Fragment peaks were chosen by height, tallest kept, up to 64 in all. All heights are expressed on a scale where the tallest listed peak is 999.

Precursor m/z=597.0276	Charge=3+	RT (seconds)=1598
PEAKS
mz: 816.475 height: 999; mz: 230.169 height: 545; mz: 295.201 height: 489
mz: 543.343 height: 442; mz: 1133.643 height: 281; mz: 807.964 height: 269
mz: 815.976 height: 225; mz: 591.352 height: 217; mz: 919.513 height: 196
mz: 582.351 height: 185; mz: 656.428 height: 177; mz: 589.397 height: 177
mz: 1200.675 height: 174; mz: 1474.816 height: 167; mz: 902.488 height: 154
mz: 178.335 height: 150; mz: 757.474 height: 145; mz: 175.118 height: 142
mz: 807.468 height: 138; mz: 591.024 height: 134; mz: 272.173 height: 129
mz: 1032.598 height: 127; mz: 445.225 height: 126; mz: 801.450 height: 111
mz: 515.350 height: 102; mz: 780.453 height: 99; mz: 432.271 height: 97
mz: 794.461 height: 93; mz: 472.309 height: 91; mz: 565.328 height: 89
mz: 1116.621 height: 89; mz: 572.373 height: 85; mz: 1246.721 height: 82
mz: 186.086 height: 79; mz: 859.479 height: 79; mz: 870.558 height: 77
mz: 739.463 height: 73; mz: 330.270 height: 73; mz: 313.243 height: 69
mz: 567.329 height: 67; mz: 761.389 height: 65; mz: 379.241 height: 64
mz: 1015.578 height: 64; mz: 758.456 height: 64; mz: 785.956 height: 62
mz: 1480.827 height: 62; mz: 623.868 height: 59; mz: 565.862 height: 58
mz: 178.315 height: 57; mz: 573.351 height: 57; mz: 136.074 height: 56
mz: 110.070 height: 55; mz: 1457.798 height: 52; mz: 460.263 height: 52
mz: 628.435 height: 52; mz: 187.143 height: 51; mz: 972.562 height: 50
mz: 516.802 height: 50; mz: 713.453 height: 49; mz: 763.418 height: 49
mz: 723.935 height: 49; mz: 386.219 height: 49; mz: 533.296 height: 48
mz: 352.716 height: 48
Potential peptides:
1. ANK[TMT6plex]ITITNDK[TMT6plex]GR, probability 99%
PTMs: a TMT 6/10/11-plex tag on K3 and a TMT 6/10/11-plex tag on K10 | Error: -0.8 ppm | Share of listed intensity explained: 55% | Bonds covered: 9 of 11 | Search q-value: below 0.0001 | Measured neutral mass: 1788.061 Da
Identified fragments: 230.169 = intact tag; 295.201 = y3²⁺; 543.343 = b3; 1133.643 = y8; 591.352 = precursor-NH3³⁺; 919.513 = y6; 656.428 = b4; 589.397 = y3; 1200.675 = b9; 902.488 = y6-NH3; 757.474 = b5; 175.118 = y1; 591.024 = precursor-H2O³⁺; 272.173 = b3²⁺; 1032.598 = y7; 515.350 = a3; 472.309 = int NK[TMT6plex]; 1116.621 = y8-NH3; 572.373 = y3-NH3; 1246.721 = y9; 186.086 = b2; 870.558 = b6; 739.463 = b5-H2O; 567.329 = y8²⁺; 379.241 = b5²⁺; 1015.578 = y7-NH3; 623.868 = y9²⁺; 573.351 = y11³⁺; 460.263 = y6²⁺; 628.435 = a4; 516.802 = y7²⁺; 352.716 = y4²⁺

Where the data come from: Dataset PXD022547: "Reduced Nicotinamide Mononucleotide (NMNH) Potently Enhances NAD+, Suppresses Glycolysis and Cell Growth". Taxonomy: Homo sapiens. Sample details: material: cultured cells. Enzymatic digestion was performed using trypsin. Note that the data were acquired on Orbitrap Fusion Lumos with HCD fragmentation.